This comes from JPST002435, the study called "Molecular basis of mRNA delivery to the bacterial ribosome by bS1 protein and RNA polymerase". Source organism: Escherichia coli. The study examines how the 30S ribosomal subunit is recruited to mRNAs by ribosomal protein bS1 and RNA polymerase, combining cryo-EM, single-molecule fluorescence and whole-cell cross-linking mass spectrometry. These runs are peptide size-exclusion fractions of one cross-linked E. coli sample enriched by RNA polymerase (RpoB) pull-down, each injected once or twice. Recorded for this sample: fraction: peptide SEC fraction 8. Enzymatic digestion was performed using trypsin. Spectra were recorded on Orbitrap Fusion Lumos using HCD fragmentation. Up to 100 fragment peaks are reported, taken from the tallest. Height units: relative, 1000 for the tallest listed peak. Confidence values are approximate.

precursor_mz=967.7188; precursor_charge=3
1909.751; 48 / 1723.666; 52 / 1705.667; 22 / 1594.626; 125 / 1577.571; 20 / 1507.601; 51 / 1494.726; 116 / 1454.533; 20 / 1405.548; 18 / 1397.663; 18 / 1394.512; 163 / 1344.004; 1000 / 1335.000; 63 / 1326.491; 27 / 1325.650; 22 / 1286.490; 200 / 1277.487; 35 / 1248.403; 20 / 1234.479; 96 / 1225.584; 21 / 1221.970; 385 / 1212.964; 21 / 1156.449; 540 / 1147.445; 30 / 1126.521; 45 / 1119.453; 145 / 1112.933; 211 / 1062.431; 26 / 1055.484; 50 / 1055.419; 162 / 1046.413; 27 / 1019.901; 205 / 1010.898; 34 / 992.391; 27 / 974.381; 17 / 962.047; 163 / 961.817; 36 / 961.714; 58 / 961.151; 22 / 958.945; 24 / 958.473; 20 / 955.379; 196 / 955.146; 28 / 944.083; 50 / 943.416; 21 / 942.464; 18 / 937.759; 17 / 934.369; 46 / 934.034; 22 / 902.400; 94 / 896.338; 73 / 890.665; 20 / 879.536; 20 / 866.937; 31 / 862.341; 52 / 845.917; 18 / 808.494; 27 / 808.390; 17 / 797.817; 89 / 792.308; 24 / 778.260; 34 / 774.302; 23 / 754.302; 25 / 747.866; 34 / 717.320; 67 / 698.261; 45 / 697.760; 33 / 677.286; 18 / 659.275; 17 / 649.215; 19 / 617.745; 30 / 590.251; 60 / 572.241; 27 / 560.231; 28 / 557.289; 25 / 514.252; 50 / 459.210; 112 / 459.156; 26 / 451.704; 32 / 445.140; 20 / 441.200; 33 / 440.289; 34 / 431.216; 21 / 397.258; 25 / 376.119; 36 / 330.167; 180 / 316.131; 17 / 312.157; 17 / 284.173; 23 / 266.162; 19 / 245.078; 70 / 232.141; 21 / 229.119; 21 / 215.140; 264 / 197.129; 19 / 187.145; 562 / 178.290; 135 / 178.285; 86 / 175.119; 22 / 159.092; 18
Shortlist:
* TLDEMSDAEWESLC[Carbamidomethyl]DGC[Carbamidomethyl]GQC[Carbamidomethyl]C[Carbamidomethyl]LHK | near certain
PTMs: carbamidomethylation on C14, carbamidomethylation on C17, carbamidomethylation on C20 and carbamidomethylation on C21; Chemical formula: C115H177N33O45S5; Theoretical neutral mass: 2900.1180 Da; Mass error: +5.7 ppm; Intensity explained: 83%; Bond coverage: 21 of 23; Source protein: UPF0260 protein YcgN (ycgN, Q8XDL7); Protein positions: 16-39; Taxon: Escherichia coli; Precursor neutral mass: 2900.135 Da
Identified fragments:
mz,ion
284.173,y2
397.258,y3
557.289,y4
717.320,y5
902.400,y7
451.704,y7++
1062.431,y8
1119.453,y9
560.231,y9++
1234.479,y10
617.745,y10++
1394.512,y11
697.760,y11++
754.302,y12++
1594.626,y13
797.817,y13++
1723.666,y14
862.341,y14++
1909.751,y15
955.379,y15++
1019.901,y16++
1055.419,y17++
1112.933,y18++
1156.449,y19++
1221.970,y20++
1286.490,y21++
1344.004,y22++
896.338,y22+++
934.034,y23+++
215.140,b2
330.167,b3
459.210,b4
590.251,b5
677.286,b6
792.308,b7
992.391,b9
266.162,y2-H2O
1705.667,y14-H2O
1010.898,y16-H2O++
1046.413,y17-H2O++
1147.445,y19-H2O++
1212.964,y20-H2O++
1277.487,y21-H2O++
1335.000,y22-H2O++
197.129,b2-H2O
312.157,b3-H2O
441.200,b4-H2O
572.241,b5-H2O
659.275,b6-H2O
774.302,b7-H2O
974.381,b9-H2O
187.145,a2
431.216,a4
961.714,p-H2O+++
962.047,p-NH3+++
229.119,internal LD
245.078,internal DE
316.131,internal EW
376.119,internal DEM
159.092,imm. W
698.261,y11++ isotope
934.369,y23+++ isotope